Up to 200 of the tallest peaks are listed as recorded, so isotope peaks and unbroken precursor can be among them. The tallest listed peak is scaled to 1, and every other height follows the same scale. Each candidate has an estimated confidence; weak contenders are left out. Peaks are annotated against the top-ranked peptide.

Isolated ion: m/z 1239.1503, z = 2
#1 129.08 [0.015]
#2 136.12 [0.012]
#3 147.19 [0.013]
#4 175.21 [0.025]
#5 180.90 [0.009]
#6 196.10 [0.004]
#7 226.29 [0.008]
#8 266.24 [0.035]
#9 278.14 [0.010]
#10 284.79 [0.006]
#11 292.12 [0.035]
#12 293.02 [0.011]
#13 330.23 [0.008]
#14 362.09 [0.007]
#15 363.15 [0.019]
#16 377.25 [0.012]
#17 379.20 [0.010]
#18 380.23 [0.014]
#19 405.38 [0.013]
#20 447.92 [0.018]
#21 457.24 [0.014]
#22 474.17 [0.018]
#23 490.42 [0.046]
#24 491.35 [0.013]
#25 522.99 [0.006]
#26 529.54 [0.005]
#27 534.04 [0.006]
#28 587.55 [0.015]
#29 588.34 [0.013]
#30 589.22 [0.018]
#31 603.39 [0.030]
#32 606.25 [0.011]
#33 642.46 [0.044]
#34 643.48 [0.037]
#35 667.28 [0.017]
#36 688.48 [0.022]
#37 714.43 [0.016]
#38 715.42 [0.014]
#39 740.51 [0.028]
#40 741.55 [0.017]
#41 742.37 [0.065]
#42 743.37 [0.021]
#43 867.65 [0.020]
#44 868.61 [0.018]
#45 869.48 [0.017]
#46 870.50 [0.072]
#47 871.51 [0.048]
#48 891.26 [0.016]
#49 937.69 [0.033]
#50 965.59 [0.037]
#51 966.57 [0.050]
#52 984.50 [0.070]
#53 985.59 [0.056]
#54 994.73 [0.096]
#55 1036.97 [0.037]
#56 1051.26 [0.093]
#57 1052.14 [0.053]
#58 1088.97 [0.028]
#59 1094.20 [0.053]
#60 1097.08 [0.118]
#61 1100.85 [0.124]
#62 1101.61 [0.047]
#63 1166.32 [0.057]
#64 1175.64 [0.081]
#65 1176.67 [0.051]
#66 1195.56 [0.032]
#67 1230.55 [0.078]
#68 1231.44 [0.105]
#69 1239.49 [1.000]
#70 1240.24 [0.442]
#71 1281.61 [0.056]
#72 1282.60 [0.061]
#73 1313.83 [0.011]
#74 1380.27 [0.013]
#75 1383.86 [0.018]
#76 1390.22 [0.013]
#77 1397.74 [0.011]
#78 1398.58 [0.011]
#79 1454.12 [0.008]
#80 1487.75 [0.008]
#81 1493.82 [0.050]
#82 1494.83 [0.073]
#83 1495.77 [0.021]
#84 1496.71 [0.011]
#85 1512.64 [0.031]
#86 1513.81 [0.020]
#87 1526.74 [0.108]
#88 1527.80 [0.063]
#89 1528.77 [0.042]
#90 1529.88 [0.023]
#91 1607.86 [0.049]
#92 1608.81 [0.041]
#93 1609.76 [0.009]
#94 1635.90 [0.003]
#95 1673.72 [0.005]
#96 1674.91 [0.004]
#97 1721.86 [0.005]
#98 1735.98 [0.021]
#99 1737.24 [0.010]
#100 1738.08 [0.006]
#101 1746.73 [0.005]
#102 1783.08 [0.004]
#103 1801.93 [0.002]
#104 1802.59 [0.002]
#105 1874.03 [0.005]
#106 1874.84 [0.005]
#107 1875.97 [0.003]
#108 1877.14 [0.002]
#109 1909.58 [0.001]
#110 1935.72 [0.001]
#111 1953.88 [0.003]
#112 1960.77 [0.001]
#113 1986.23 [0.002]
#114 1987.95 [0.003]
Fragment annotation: 147.19 y1 +K; 278.14 y2 +M; 490.42 y4 +LV; 603.39 y5 +L; 740.51 y6 +H; 965.59 y8 +PQ; 1282.60 y11 +TSE; 1493.82 y13 +PN; 1607.86 y14 +N; 1735.98 y15 +K; 1036.97 y18 2+ +SIH; 292.12 b2 +YQ; 405.38 b3 +L; 742.37 b6 +SIH; 870.50 b7 +K; 984.50 b8 +N; 1195.56 b10 +PN; 1383.86 b12 +TS; 1512.64 b13 +E; 1987.95 b17; 994.73 b17 2+; 1051.26 b18 2+ +L; 1100.85 b19 2+ +V; 1166.32 b20 2+ +M; 129.08 y1-H2O; 474.17 b4-H2O; 966.57 b8-H2O; 714.43 a6; 1230.55 precursor-H2O 2+; 491.35 y4 isotope; 741.55 y6 isotope; 743.37 b6 isotope; 871.51 b7 isotope; 985.59 b8 isotope; 1513.81 b13 isotope; 1608.81 y14 isotope
Interpretation: YQLSIHKNPNTSEPQHLLVMK - almost certain, 99%
Error: -1.5 ppm | Matched intensity: 33% | Cleavages seen: 14 of 20 | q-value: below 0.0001 | Measured neutral mass: 2476.286 Da

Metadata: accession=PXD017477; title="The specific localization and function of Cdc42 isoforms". Material from Homo sapiens was analysed. The study asks whether the two splice isoforms of CDC42, the ubiquitous (CDC42u) and the brain isoform (CDC42b), bind different partners. GFP-tagged constitutively active forms of each isoform, and a GFP-only control, were expressed in HEK cells and pulled down with GFP-Trap beads. Co-precipitated proteins were identified by LC-MS/MS with 4 replicates per condition. The proteins underwent trypsin digestion. Fragment spectra were generated by HCD and measured on Orbitrap Fusion. Fragment masses are of low resolution, good to about 0.5 m/z.